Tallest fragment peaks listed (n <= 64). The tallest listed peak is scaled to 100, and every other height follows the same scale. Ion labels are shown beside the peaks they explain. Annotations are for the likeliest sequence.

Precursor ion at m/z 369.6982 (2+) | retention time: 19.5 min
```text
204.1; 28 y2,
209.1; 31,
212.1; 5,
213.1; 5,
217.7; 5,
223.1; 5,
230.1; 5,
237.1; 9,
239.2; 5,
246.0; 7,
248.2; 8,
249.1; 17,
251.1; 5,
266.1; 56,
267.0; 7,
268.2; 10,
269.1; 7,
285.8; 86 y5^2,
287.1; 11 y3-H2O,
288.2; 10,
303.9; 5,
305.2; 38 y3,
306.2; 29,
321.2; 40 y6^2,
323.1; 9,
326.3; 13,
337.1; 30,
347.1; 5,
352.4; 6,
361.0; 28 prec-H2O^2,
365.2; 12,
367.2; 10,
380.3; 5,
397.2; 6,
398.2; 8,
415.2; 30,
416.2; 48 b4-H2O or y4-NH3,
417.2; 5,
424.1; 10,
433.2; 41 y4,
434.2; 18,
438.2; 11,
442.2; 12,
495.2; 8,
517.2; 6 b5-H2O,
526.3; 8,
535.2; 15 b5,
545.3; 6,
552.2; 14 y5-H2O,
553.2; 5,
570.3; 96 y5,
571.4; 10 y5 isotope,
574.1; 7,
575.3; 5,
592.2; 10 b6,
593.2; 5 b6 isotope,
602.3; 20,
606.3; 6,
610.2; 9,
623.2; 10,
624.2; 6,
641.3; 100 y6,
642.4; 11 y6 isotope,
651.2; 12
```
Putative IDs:
#1 PAHQTGK, 99%
Molecular formula: C31H51N11O10
Error: -0.3 ppm
Share of listed intensity explained: 53%
Cleavages seen: 6 of 6
Protein's organism: Bacillus subtilis
Precursor neutral mass: 737.382 Da

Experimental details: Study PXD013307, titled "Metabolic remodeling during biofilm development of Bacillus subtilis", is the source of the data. Sample organism: Bacillus subtilis subsp. subtilis NCIB 3610 = ATCC 6051 = DSM 10. Recorded for this sample: strain: NCIB 3610; material: pellicle biofilm cells; time: 32 h. Digestion was done with trypsin. Fragmentation type: HCD. Fragments were measured at unit resolution, so match them within 0.5 m/z.